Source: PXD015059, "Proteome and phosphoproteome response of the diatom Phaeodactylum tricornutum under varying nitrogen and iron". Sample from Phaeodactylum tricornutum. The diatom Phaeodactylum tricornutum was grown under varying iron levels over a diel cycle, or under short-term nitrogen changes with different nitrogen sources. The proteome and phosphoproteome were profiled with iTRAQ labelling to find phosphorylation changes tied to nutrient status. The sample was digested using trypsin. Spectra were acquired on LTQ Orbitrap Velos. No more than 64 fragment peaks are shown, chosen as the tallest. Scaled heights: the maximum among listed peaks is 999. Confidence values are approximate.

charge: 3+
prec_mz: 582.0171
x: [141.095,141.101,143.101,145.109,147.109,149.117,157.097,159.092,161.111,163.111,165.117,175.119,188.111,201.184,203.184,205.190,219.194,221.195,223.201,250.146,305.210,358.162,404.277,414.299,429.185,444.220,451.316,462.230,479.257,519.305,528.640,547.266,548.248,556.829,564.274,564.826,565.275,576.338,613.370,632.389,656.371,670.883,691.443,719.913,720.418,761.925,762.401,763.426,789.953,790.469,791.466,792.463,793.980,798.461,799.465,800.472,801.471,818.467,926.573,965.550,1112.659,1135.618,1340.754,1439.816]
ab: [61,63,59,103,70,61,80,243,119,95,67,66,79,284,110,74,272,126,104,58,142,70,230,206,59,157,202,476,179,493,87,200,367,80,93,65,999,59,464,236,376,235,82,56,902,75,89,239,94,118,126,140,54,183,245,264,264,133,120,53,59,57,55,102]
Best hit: [iTRAQ8plex]-VDLWFATRK[iTRAQ8plex], confident
Modifications: an iTRAQ 8-plex tag on the N-terminus and an iTRAQ 8-plex tag on K9
Monoisotopic mass: 1743.0293 Da
Precursor error: +0.1 ppm
Intensity explained: 27%
Cleavages seen: 6 of 8
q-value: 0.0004
Order not fixed by the main ion series: A6-R8
Annotation: 159.092 imm W | 305.210 whole tag | 404.277 b1 | 451.316 y1 | 519.305 b2 | 556.829 y6 2+ | 576.338 precursor-NH3 3+ | 613.370 y7 2+ | 632.389 b3 | 670.883 y8 2+ | 691.443 y3-NH3 | 790.469 a4 | 818.467 b4 | 926.573 y5 | 965.550 b5 | 1112.659 y6 | 1340.754 y8